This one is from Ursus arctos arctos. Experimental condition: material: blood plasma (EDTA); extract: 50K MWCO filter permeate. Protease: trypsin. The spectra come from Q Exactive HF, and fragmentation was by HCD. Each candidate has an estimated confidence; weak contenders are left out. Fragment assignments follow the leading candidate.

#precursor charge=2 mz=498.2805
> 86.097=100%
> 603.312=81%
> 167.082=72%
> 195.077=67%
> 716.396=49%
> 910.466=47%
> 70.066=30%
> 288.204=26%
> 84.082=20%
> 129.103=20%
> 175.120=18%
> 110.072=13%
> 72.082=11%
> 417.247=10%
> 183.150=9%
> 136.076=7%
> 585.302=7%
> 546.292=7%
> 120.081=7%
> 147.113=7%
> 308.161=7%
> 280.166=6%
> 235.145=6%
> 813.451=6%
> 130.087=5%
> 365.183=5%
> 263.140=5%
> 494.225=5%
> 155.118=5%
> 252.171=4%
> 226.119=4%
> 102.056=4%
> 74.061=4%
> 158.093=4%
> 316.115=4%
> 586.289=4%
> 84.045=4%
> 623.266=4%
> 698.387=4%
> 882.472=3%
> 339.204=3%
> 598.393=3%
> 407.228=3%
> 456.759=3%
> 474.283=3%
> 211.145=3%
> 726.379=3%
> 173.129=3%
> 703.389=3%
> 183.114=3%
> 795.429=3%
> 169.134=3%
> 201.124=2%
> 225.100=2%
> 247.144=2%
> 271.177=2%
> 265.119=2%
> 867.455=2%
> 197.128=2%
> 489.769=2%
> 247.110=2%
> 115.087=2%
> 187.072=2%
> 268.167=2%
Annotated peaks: [(86.097, "immonium L/I"), (603.312, "y5"), (167.082, "int(S[Dehydrated]P)"), (716.396, "y6"), (70.066, "immonium P"), (288.204, "y2"), (175.120, "y1"), (417.247, "y3"), (183.150, "int(PL-CO)"), (585.302, "y5-H2O"), (546.292, "y4"), (280.166, "b3"), (813.451, "y7"), (155.118, "a2"), (252.171, "a3"), (102.056, "immonium E"), (158.093, "y1-NH3"), (316.115, "int(GEE)"), (586.289, "y5-NH3"), (84.045, "immonium E-H2O"), (698.387, "y6-H2O"), (882.472, "y8"), (407.228, "y7++"), (211.145, "int(PL)"), (183.114, "b2"), (271.177, "y2-NH3"), (489.769, "precursor-NH3++"), (187.072, "int(GE)"), (268.167, "int(PLG)")]
Shortlist:
* LS[Dehydrated]PLGEELR	0.90
Calculated monoisotopic mass: 994.5447 Da
Mass error: +1.7 ppm
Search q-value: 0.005
Protein: Apolipoprotein A-I (APOA1, A0A452S0P0)
Location: 164-172
Precursor neutral mass: 994.546 Da